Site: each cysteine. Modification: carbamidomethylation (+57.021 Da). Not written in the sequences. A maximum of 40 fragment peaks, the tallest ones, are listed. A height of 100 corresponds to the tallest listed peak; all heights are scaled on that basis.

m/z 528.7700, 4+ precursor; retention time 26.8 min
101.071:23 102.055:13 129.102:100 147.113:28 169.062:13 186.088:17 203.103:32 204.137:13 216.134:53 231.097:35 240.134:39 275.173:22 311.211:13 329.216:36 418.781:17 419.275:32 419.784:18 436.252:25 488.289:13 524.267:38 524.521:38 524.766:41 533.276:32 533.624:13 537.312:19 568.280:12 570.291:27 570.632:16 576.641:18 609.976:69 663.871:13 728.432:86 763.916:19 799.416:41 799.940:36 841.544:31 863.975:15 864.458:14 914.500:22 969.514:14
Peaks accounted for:
147.113,y1+
275.173,y3+
537.312,y5+
799.416,y15++
533.276,y15+++
609.976,y17+++
186.088,b2+
129.102,y1-H2O+
169.062,b2-NH3+
568.280,b6-H2O+
101.071,a1+
524.267,prec-H2O++++
524.521,prec-NH3++++
102.055,E immonium
Shortlist:
#1 QGVTEAAEKTKEGVM[Oxidation]YVGAK (prob. 90%)
Mods: oxidation on M15
Chemical formula: C90H150N24O32S
Precursor mass error: -2.8 ppm
Neutral mass: 2111.051 Da

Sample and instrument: Sample source (organism): Homo sapiens. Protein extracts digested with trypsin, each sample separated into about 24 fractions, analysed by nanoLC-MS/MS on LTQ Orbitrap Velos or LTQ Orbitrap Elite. Peptides were produced with trypsin as the protease. Which fragmentation method? HCD.